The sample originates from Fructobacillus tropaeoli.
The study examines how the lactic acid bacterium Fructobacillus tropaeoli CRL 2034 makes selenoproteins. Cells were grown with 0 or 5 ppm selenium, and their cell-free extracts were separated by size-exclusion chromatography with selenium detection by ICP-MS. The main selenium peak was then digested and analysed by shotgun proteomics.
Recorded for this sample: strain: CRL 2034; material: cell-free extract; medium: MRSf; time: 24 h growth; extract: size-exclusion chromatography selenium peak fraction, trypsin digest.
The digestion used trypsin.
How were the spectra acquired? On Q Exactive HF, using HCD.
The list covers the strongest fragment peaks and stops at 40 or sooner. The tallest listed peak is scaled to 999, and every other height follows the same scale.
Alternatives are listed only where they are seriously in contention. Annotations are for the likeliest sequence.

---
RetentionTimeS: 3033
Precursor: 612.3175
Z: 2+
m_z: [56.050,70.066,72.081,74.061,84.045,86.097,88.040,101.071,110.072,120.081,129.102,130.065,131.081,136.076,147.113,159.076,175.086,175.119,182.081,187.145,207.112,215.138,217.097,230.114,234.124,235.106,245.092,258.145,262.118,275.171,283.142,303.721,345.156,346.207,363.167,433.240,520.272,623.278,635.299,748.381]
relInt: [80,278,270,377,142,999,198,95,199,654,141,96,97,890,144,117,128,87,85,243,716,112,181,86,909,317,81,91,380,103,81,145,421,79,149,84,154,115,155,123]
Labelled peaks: 74.06 = imm. T; 84.05 = imm. Q-17; 86.10 = imm. L/I; 88.04 = imm. D; 101.07 = imm. Q; 120.08 = imm. F; 129.10 = y1-18; 131.08 = int(SA-28); 147.11 = y1; 159.08 = int(SA); 187.15 = int(TI-28); 215.14 = int(TI); 234.12 = a2; 245.09 = b2-17; 258.15 = y2-17; 262.12 = b2; 275.17 = y2; 345.16 = b3-18; 346.21 = y3; 363.17 = b3; 433.24 = y4; 520.27 = y5; 635.30 = y6; 748.38 = y7
Shortlist:
1) NFTILDSSAQK, confident, 99%
Bonds covered: 9 of 10; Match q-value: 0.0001; Measured neutral mass: 1222.620 Da; Residues the ladder does not order: N1-F2